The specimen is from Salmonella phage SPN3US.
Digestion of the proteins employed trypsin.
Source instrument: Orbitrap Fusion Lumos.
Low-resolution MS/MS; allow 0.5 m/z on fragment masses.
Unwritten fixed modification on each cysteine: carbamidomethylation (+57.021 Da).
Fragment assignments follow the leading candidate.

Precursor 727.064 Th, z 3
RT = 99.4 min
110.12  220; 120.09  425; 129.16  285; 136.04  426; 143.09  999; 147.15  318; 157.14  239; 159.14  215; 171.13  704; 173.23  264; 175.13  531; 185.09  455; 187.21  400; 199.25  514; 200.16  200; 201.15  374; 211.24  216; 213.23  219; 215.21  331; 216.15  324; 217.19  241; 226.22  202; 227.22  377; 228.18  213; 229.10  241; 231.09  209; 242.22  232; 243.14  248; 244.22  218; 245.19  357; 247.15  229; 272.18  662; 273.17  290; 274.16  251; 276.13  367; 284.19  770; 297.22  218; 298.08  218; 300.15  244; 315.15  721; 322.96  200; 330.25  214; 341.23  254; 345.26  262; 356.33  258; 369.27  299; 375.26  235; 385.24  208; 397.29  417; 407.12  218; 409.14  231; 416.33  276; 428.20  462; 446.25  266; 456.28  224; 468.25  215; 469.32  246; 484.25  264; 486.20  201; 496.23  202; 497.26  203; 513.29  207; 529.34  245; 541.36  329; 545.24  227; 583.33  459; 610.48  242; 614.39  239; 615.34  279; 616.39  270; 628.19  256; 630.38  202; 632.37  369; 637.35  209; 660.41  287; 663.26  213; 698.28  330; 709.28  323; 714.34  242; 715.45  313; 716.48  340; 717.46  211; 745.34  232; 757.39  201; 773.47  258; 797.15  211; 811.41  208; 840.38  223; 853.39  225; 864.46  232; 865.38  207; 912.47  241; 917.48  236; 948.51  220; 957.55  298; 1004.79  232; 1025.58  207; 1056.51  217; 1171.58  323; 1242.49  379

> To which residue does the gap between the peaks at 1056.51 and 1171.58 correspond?
Between the peaks lies a gap of 115.07, matching aspartate (D), for which the residue mass is 115.03.

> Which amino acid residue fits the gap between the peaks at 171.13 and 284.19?
Observed 113.06, residue mass 113.08, matched to leucine or isoleucine (L/I).

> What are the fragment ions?
147.15 is y1, 698.28 is y5, 811.41 is y6, 912.47 is y7, 1056.51 is y9, 1171.58 is y10, 1242.49 is y11, 948.51 is y17++, 171.13 is b2, 284.19 is b3, 242.22 is y2-H2O, 243.14 is y2-NH3, 143.09 is a2, 369.27 is a4, 199.25 is y3++ or b4++, 397.29 is y3 or b4, 583.33 is y4 or b6, 110.12 is immonium H, 159.14 is immonium W

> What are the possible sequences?
1. GILLGEQLLADGSTLDWHLK	0.99

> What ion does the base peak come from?
Peak at m/z 143.09, assigned a2: the first 2 residues (GI), charge 1+, minus CO.

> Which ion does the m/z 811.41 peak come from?
m/z 811.41 corresponds to y6, i.e. the last 6 residues (LDWHLK), charge 1+.